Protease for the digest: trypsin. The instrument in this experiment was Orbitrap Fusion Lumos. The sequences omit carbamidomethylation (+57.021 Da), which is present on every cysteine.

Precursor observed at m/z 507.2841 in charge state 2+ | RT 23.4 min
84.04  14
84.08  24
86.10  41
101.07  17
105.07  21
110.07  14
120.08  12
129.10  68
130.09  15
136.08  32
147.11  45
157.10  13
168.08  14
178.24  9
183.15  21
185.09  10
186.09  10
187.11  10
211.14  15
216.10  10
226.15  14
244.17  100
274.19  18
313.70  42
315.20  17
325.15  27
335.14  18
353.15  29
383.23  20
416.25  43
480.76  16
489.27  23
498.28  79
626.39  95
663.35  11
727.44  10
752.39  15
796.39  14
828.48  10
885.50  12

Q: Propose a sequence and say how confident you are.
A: {"QGTTPITAPK": 0.99}

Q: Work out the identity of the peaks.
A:
imm Q-NH3 84.04
imm K-NH3 84.08
imm L/I 86.10
a1 101.07
y1-H2O 129.10
y1-NH3 130.09
y1 147.11
b2-H2O 168.08
int. PI-CO 183.15
b2 186.09
int. PI 211.14
y2-H2O 226.15
y2 244.17
y6^2 313.70
y3 315.20
int. PITA 383.23
y4 416.25
parent-H2O^2 498.28
y6 626.39
y7 727.44
b8-H2O 752.39
y8 828.48
y9 885.50

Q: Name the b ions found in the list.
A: b2.

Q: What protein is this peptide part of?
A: GLPGLI family protein (CTI18_11985, A0A2G8I7Y4), residues 196 to 205.

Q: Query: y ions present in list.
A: y1, y2, y3, y4, y6, y7, y8 and y9.

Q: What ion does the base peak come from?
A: You are looking at y2 at m/z 244.17, which corresponds to the last 2 residues (PK), charge 1+.